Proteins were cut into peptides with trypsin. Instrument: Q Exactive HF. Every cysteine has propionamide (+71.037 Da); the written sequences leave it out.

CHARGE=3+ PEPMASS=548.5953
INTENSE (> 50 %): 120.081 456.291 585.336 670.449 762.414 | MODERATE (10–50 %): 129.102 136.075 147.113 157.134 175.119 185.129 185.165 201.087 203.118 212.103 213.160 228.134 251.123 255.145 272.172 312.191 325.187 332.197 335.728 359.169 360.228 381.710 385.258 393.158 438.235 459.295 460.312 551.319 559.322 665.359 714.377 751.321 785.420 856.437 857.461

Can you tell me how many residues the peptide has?
Residue count: 13.

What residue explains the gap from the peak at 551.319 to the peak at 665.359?
Gap: 114.040 | Match: asparagine (N) | Residue mass: 114.043

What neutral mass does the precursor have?
M = (m/z − 1.00728) × 3 = 1642.764 Da.

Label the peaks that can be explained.
147.113 -> y1, 438.235 -> y3, 551.319 -> y4, 665.359 -> y5, 762.414 -> y6, 381.710 -> y6²⁺, 393.158 -> b3, 751.321 -> b6, 129.102 -> y1-H2O, 251.123 -> a2, 325.187 -> internal PNL, 359.169 -> internal NPF, 120.081 -> immonium F, 136.075 -> immonium Y

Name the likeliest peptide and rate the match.
FMNPFNMPNLYQK (confidence 0.99)
Another precursor seems to contribute: LAFLNVQAAEEALPR, charge 3, m/z 547.97; its peaks: 175.119 -> y1, 185.129 -> b2, 272.172 -> y2, 332.197 -> b3, 385.258 -> y3, 456.291 -> y4, 559.322 -> b5, 585.336 -> y5, 714.377 -> y6